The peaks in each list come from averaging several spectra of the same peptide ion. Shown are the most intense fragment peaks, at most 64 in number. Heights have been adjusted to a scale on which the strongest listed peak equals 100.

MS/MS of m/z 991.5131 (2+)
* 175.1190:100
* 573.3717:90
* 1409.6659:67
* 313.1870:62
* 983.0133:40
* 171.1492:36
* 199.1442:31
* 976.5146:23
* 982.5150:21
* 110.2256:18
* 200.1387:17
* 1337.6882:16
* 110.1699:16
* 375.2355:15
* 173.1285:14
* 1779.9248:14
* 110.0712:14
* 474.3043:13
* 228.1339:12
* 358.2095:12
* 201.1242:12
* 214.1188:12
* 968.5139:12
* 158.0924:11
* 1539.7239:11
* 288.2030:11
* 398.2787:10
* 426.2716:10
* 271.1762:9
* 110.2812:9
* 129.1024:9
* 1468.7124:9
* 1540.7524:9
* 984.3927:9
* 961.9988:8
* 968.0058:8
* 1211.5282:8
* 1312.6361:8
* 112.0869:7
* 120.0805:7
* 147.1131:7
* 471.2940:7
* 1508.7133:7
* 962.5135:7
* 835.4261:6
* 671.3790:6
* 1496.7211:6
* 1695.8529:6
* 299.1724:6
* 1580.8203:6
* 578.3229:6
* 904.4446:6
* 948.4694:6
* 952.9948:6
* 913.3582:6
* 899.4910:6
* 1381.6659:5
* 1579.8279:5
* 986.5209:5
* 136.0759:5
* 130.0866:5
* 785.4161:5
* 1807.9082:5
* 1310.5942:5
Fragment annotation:
175.12: y1
288.20: y2
375.24: y3
474.30: y4
785.42: b7
1508.71: b13
1807.91: b16
158.09: y1-NH3
271.18: y2-NH3
358.21: y3-NH3
1779.92: a16
982.52: precursor-H2O 2+
112.09: imm R-NH3
136.08: imm Y
983.01: precursor-H2O 2+ M+1
Suggested sequence: LTADDLRAKYEAE(+31.99)VSLR - 0.90
Modifications: dioxidation on E13
Calculated monoisotopic mass: 1981.0116 Da

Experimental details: Taxon: Escherichia coli. Frag. method: HCD.